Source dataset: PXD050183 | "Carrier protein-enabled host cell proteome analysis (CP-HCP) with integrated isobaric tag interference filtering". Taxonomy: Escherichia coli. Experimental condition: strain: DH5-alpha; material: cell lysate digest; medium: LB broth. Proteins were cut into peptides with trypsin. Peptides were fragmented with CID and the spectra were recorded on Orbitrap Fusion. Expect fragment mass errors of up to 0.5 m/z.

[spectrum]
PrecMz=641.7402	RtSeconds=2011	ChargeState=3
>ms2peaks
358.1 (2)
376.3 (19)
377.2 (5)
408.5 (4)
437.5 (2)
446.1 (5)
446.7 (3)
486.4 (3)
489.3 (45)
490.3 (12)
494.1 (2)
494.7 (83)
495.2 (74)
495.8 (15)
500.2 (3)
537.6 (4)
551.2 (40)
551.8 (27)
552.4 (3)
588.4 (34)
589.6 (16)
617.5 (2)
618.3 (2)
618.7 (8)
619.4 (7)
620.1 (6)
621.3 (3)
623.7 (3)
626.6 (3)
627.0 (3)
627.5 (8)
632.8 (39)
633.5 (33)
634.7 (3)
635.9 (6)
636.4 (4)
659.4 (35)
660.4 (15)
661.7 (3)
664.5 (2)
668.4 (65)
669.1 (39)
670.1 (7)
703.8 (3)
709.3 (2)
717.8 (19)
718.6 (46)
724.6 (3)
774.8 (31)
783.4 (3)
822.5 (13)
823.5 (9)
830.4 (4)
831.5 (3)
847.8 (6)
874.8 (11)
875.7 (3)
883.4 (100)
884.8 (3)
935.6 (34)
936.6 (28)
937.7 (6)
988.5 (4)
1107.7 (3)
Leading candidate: [TMT6plex]-K[TMT6plex]QTGDLYAVLK[TMT6plex]
Probability: 0.99
Calculated monoisotopic mass: 1922.1809 Da | Precursor error: +9.3 ppm | Explained intensity: 53% | Cleavages seen: 8 of 10 | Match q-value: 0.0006 | Taxon: Escherichia coli | Measured neutral mass: 1922.199 Da
Assigned peaks:
| m/z | ion |
|---|---|
| 376.3 | y1 |
| 377.2 | y1 iso1 |
| 489.3 | y2 |
| 490.3 | y2 iso1 |
| 494.7 | b5++ |
| 551.2 | b6++ |
| 588.4 | y3 |
| 632.8 | b7++ |
| 659.4 | y4 |
| 660.4 | y4 iso1 |
| 668.4 | b8++ |
| 669.1 | y10++ |
| 717.8 | b9++ |
| 774.8 | b10++ |
| 822.5 | y5 |
| 823.5 | y5 iso1 |
| 935.6 | y6 |
| 988.5 | b5 |
| 1107.7 | y8 |